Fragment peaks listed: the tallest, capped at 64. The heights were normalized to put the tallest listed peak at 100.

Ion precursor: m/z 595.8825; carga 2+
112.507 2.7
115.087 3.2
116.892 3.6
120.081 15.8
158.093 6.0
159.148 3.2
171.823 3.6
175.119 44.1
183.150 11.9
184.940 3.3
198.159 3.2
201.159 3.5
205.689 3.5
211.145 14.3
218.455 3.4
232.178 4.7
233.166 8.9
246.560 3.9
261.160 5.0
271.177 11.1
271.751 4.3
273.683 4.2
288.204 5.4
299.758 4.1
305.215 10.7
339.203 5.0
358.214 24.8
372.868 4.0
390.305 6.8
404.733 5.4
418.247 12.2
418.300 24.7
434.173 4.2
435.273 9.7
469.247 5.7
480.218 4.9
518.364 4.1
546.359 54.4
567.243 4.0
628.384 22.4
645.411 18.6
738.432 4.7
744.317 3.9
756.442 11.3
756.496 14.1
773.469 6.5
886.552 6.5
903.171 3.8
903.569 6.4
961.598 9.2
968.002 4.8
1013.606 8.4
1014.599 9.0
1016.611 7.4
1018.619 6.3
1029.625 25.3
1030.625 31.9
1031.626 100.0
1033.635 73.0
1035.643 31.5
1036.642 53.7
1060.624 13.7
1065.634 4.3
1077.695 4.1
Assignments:
120.081  F immonium
158.093  y1-NH3
175.119  y1
271.177  y2-NH3
288.204  y2
305.215  cleaved tag
339.203  internal QPL
358.214  internal PLF
390.305  a1
418.247  y3-NH3
418.300  b1
435.273  y3
518.364  a2
546.359  b2
628.384  y5-NH3
645.411  y5
756.442  y6-NH3
756.496  b4
773.469  y6
903.569  b5
Top hit: (+304.21)-LQPLFLR 95%
Theoretical neutral mass: 1189.7508 Da; Error: -0.3 ppm; Backbone bonds with an ion: 5 of 6; Protein: Transmembrane protein 121B (Tmem121b, Q99MX7); Residues: 27-33

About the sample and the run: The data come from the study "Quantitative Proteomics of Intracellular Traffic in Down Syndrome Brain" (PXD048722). The analysed material came from Mus musculus. Sample details: strain: Ts65Dn x B6C3F1 offspring; material: cerebral cortex synaptic fraction; extract: Triton-insoluble synaptic fraction. The peptides come from proteins digested with trypsin. The measurements were made on Orbitrap Fusion.